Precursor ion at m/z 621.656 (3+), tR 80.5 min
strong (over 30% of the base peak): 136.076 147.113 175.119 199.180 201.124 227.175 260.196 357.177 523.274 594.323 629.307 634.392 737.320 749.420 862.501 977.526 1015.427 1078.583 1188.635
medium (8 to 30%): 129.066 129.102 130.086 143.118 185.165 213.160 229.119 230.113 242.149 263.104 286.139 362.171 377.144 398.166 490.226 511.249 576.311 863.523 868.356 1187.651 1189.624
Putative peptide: AGIDATQQTDIDNFLLK [confident]
Elemental formula: C81H131N21O29 | Bond coverage: 10 of 16 | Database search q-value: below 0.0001 | Observed mass: 1861.946 Da | Order not shown by the fragments: A1-G2, A5-Q8, N13-L15
Peak labels:
  129.07 b(2)
  129.10 y(1)-H2O
  130.09 y(1)-NH3
  147.11 y(1)
  199.18 internal LL-CO
  201.12 internal ID-CO
  227.18 internal LL
  229.12 internal ID
  230.11 internal TQ
  242.15 b(3)
  260.20 y(2)
  286.14 internal GID
  357.18 b(4)
  377.14 internal DNF
  490.23 internal IDNF
  511.25 b(6)-H2O
  634.39 y(5)
  749.42 y(6)
  862.50 y(7)
  977.53 y(8)
  1078.58 y(9)
  1188.64 y(10)-H2O
  1189.62 y(10)-NH3

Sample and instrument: The sample was obtained from Nasonia vitripennis. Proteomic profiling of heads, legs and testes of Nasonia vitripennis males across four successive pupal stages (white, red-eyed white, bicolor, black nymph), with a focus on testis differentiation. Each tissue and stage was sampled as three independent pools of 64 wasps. For digestion, trypsin was used. Instrument = Q Exactive HF.